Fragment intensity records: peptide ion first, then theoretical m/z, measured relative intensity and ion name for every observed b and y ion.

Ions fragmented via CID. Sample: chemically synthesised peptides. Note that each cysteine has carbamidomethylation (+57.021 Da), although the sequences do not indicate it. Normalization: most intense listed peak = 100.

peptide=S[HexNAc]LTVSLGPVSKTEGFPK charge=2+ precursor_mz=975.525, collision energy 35
mz 391.234; rel 4; ann y3
mz 404.203; rel 2; ann b2
mz 448.255; rel 20; ann y4
mz 505.250; rel 2; ann b3
mz 545.301; rel 3; ann y10(2+)
mz 573.811; rel 3; ann y11(2+)
mz 577.298; rel 5; ann y5
mz 604.319; rel 3; ann b4
mz 630.353; rel 6; ann y12(2+)
mz 673.869; rel 19; ann y13(2+)
mz 678.346; rel 7; ann y6
mz 691.351; rel 1; ann b5
mz 723.404; rel 16; ann y14(2+)
mz 773.927; rel 24; ann y15(2+)
mz 804.435; rel 2; ann b6
mz 806.441; rel 6; ann y7
mz 830.469; rel 3; ann y16(2+)
mz 861.456; rel 2; ann b7
mz 893.473; rel 13; ann y8
mz 902.472; rel 3; ann b16(2+)
mz 958.509; rel 28; ann b8
mz 992.541; rel 3; ann y9
mz 1089.594; rel 54; ann y10
mz 1146.615; rel 100; ann y11
mz 1259.699; rel 20; ann y12
mz 1346.731; rel 46; ann y13
mz 1445.800; rel 10; ann y14
mz 1502.795; rel 9; ann b13
mz 1546.848; rel 7; ann y15
mz 1706.885; rel 12; ann b15

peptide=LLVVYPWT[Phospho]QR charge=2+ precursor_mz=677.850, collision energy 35
mz 227.175; rel 27; ann b2
mz 303.178; rel 5; ann y2
mz 326.244; rel 31; ann b3
mz 384.165; rel 4; ann y5(2+)
mz 425.312; rel 24; ann b4
mz 465.697; rel 18; ann y6(2+)
mz 484.192; rel 7; ann y3
mz 515.231; rel 14; ann y7(2+)
mz 564.766; rel 39; ann y8(2+)
mz 588.376; rel 46; ann b5
mz 621.308; rel 10; ann y9(2+)
mz 670.271; rel 6; ann y4
mz 767.324; rel 100; ann y5
mz 871.508; rel 3; ann b7
mz 930.387; rel 85; ann y6
mz 1029.455; rel 30; ann y7
mz 1128.524; rel 12; ann y8
mz 1180.580; rel 2; ann b9

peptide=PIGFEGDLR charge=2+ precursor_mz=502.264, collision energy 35
mz 175.119; rel 3; ann y1
mz 211.144; rel 14; ann b2
mz 268.166; rel 4; ann b3
mz 288.203; rel 82; ann y2
mz 403.230; rel 2; ann y3
mz 415.234; rel 6; ann b4
mz 453.738; rel 3; ann y8(2+)
mz 460.251; rel 11; ann y4
mz 544.277; rel 8; ann b5
mz 589.294; rel 14; ann y5
mz 601.298; rel 2; ann b6
mz 716.325; rel 77; ann b7
mz 736.362; rel 8; ann y6
mz 793.384; rel 100; ann y7
mz 906.468; rel 8; ann y8

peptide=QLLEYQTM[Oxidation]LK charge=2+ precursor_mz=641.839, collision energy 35
mz 242.150; rel 20; ann b2
mz 260.197; rel 5; ann y2
mz 355.234; rel 11; ann b3
mz 400.205; rel 2; ann y6(2+)
mz 407.232; rel 8; ann y3
mz 464.726; rel 3; ann y7(2+)
mz 484.277; rel 6; ann b4
mz 508.280; rel 38; ann y4
mz 521.268; rel 16; ann y8(2+)
mz 577.810; rel 2; ann y9(2+)
mz 647.340; rel 1; ann b5
mz 775.398; rel 4; ann b6
mz 799.402; rel 100; ann y6
mz 876.446; rel 1; ann b7
mz 928.444; rel 48; ann y7
mz 1023.482; rel 3; ann b8
mz 1041.529; rel 44; ann y8
mz 1136.566; rel 4; ann b9
mz 1154.613; rel 1; ann y9

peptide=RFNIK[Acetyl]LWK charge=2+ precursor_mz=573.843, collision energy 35
mz 333.192; rel 27; ann y2
mz 351.208; rel 7; ann b5(2+)
mz 407.750; rel 1; ann b6(2+)
mz 418.220; rel 2; ann b3
mz 446.276; rel 11; ann y3
mz 500.790; rel 22; ann b7(2+)
mz 531.304; rel 8; ann b4
mz 616.382; rel 7; ann y4
mz 701.409; rel 35; ann b5
mz 729.466; rel 2; ann y5
mz 814.493; rel 100; ann b6
mz 843.509; rel 2; ann y6
mz 990.577; rel 4; ann y7
mz 1000.573; rel 49; ann b7